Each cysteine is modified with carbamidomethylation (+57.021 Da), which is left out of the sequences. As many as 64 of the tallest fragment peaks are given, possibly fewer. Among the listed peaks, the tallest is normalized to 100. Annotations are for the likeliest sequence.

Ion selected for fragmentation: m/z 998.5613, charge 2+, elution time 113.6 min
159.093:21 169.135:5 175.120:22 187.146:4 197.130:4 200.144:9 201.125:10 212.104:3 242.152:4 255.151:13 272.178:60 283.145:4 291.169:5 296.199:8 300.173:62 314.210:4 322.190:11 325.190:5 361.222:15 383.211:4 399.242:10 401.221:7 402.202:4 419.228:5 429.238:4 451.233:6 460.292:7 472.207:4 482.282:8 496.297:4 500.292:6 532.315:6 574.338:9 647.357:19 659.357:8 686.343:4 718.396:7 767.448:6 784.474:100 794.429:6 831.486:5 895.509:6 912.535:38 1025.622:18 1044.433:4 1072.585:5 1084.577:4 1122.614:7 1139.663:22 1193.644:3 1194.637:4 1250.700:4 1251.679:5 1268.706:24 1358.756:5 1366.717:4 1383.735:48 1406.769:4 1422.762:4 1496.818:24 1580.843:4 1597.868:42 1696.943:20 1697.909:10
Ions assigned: 159.093 immonium W, 175.120 y1, 201.125 internal VT, 242.152 internal LQ, 272.178 a2, 296.199 internal LVT-H2O, 300.173 b2, 314.210 internal LVT, 325.190 internal PLN, 361.222 y3, 399.242 b3, 429.238 internal VTLD, 460.292 y4, 472.207 internal LDEN, 482.282 b4-H2O, 500.292 b4, 574.338 y5, 767.448 y7-NH3, 784.474 y7, 895.509 y8-NH3, 912.535 y8, 1025.622 y9, 1084.577 b9, 1139.663 y10, 1250.700 y11-H2O, 1251.679 y11-NH3, 1268.706 y11, 1366.717 y12-NH3, 1383.735 y12, 1496.818 y13, 1580.843 y14-NH3, 1597.868 y14, 1696.943 y15
Ranked matches:
1. WLVTLDENLQPLNVSVR	0.90
Calculated mass: 1995.0789 Da
Matched intensity: 77%
Bond coverage: 13 of 16
Protein match: 26S proteasome non-ATPase regulatory subunit 2 (A0A8R1WNQ0)
Residues: 844-860
Protein's organism: Bombyx mori
Observed mass: 1995.108 Da
Stretches of unproven order: W1-L2, P11-L12, S15-V16

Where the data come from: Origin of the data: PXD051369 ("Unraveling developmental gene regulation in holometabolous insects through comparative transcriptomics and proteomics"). Sample species: Bombyx mori. Conditions of this sample: material: whole animal; time: egg, freshly laid (white); stage: egg. The protein sample was treated with trypsin for digestion. The measurements used Orbitrap Exploris 480 as the mass spectrometer and HCD for fragmentation.